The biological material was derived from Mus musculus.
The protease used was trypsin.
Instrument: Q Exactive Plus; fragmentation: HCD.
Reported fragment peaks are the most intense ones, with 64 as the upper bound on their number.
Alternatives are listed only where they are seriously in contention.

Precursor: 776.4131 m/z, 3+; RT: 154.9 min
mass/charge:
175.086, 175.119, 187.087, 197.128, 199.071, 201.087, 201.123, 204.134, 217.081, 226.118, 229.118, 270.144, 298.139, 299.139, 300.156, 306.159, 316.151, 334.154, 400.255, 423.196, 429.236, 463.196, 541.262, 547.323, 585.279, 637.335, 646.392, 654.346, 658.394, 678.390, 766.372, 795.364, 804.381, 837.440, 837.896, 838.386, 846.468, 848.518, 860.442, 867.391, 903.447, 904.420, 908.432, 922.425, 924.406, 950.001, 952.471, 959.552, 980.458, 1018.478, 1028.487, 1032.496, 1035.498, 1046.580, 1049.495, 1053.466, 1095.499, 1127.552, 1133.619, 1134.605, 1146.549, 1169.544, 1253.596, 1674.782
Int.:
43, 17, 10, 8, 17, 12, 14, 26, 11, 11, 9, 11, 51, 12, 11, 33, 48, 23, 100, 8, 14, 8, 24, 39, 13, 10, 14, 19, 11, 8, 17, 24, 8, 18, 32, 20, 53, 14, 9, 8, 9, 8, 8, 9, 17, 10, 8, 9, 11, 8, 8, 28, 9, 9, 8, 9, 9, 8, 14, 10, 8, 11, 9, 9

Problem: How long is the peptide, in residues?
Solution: 24 amino acid residues.

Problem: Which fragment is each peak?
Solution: 204.13 is y2 +GK, 400.26 is y4 +PV, 547.32 is y5 +F, 646.39 is y6 +V, 846.47 is y8 +AE, 959.55 is y9 +L, 1046.58 is y10 +S, 1133.62 is y11 +S, 837.44 is y17^2, 950.00 is y20^2 +PGA, 217.08 is b2 +ES, 316.15 is b3 +V, 429.24 is b4 +L, 654.35 is b7 +PGA, 952.47 is b11, 199.07 is b2-H2O, 298.14 is b3-H2O, 197.13 is PV internal, 201.09 is AE internal, 201.12 is SL internal, 226.12 is PGA internal, 229.12 is EV internal, 300.16 is GLE internal, 541.26 is PGSGLE internal

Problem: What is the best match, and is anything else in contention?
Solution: ESVLPGAPGSGLESSLAEVFPVGK
Est. probability: 99%
Apparently also in the isolation window: AFVHWYVGEGMEEGEFSEAR/3 at m/z 777.34, with 175.12 is y1, 795.36 is y7, 804.38 is b6, 903.45 is b7, 924.41 is y8